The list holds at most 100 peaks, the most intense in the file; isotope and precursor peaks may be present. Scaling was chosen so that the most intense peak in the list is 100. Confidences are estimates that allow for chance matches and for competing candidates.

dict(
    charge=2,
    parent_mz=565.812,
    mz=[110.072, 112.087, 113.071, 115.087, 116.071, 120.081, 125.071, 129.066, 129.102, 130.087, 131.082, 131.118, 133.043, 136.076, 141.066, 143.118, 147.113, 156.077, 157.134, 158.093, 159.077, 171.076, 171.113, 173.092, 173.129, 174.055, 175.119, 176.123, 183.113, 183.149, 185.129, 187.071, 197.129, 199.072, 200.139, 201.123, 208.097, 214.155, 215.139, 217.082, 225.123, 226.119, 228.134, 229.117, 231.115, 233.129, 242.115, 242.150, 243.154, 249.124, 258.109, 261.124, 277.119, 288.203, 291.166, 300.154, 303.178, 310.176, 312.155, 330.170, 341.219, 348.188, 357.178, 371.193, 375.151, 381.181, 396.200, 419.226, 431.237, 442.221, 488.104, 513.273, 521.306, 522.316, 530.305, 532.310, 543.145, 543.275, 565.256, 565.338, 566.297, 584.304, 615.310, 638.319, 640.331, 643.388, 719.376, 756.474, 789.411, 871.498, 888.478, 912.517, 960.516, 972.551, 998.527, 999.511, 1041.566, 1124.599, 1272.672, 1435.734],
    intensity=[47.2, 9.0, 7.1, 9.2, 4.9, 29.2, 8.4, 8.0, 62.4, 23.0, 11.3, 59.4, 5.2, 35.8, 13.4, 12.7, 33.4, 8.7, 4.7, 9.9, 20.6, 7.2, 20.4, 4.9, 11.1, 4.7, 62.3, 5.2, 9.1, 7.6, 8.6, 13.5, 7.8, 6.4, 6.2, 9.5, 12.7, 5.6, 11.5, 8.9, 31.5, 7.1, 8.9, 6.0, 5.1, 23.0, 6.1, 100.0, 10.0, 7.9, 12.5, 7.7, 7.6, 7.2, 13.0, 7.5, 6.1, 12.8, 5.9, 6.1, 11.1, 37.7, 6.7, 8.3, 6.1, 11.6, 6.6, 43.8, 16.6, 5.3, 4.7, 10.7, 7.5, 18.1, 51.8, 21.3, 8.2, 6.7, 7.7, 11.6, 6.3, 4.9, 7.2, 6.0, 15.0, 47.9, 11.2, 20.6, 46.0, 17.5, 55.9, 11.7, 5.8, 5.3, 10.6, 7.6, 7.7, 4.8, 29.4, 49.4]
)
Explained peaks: immonium R-17 at 112.087; a2 at 131.082; b2-18 at 141.066; y1-17 at 158.093; b2 at 159.077; y1 at 175.119; y1 iso1 at 176.123; b3-18 at 242.115; y2 at 303.178; b4 at 375.151; y3 at 431.237; y4 at 530.305; y5 at 643.388; y6 at 756.474; y7 at 871.498; y8 at 972.551; y9-18 at 1041.566
Peptide: ASTDLIVQQR (prob. 99%)
Modified residues: none
Formula: C47H83N15O17
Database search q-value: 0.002
Specificity: one end was not made by the enzyme
Residues whose order the peaks leave open: A1-S2

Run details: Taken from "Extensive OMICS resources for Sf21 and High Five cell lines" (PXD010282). Organisms in this study: Spodoptera frugiperda and Trichoplusia ni. The sample: strain: Sf21; material: cells; extract: tryptic peptides, high pH reversed-phase prefractionated; method: MaxQuant Andromeda peak list, HCD FTMS. The peptides come from proteins digested with trypsin. The software merged each recognised isotope cluster into one peak at charge 1.